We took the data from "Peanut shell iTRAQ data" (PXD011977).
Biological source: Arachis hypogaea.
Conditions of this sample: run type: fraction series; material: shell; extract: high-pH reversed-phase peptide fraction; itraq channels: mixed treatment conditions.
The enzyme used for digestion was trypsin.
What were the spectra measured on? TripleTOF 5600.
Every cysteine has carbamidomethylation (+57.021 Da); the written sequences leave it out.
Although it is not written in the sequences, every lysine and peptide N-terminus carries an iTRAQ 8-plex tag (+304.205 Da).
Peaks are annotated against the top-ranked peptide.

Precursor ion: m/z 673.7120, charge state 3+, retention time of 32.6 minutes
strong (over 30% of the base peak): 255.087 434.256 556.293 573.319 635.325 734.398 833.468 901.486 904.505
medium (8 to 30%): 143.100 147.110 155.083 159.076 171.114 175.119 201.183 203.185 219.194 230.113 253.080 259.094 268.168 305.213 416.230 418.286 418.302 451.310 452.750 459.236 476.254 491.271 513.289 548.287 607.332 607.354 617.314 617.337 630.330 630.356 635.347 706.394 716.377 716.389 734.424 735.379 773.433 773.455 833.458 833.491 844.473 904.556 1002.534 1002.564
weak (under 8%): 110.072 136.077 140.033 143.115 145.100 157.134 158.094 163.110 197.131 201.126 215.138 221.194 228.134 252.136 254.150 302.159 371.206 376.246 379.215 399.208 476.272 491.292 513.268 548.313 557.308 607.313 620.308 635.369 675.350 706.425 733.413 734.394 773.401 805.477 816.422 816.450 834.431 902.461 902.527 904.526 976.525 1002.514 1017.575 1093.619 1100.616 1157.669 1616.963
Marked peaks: 155.083 int PG, 158.094 y1-NH3, 159.076 int TG, 171.114 int VA, 175.119 y1, 201.126 int VT, 215.138 int LT, 228.134 int GAV, 230.113 int TGA, 252.136 int PPG, 305.213 tag ion, 379.215 y3, 434.256 b1, 459.236 y4-NH3, 476.254 y4, 491.271 b2, 556.293 y5-NH3, 573.319 y5, 607.332 a4, 617.314 b4-H2O, 635.325 b4, 716.389 b5-H2O, 734.398 b5, 773.433 y7, 805.477 a6, 833.468 b6, 844.473 y8, 901.486 y9, 904.505 b7, 1002.534 y10, 1017.575 b8, 1100.616 b9-H2O, 1157.669 b10-H2O
Likeliest peptide: EGGSVVALTGAVTPPGFR
Estimated probability: 0.99
PTMs: only the fixed ones | Error: +1.9 ppm | Share of listed intensity explained: 55% | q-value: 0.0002 | Precursor neutral mass: 2018.114 Da | Order not shown by the fragments: G3-S4, V12-T13, G16-F17